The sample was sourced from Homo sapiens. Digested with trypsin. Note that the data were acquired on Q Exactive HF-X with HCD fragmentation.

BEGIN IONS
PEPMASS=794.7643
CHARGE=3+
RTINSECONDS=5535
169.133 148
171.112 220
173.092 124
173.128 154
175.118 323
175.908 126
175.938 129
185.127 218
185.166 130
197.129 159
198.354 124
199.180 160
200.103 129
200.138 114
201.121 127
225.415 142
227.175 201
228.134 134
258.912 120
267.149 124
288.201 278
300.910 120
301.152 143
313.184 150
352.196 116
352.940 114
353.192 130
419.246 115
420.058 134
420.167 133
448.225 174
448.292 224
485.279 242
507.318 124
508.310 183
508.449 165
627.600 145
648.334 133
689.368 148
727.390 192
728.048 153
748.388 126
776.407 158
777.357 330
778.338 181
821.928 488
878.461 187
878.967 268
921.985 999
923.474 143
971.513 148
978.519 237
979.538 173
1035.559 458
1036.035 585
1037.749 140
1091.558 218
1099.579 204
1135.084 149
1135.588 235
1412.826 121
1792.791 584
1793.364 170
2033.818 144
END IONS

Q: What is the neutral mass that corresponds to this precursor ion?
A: The value is 2381.271 Da, the product of (m/z − 1.00728) and 3.

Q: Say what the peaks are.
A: y1 (175.118); y2 (288.201); y10^2 (648.334); y12^2 (748.388); y13^2 (821.928); y14^2 (878.461); y15^2 (921.985); y16^2 (978.519); y17^2 (1035.559); y18^2 (1099.579); y19^2 (1135.084); b2 (185.127); b3 (313.184); y14^2+i (878.967); y19^2+i (1135.588)

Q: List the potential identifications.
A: IAQNLSIFLSSFRVPYEEIR, near certain, 99%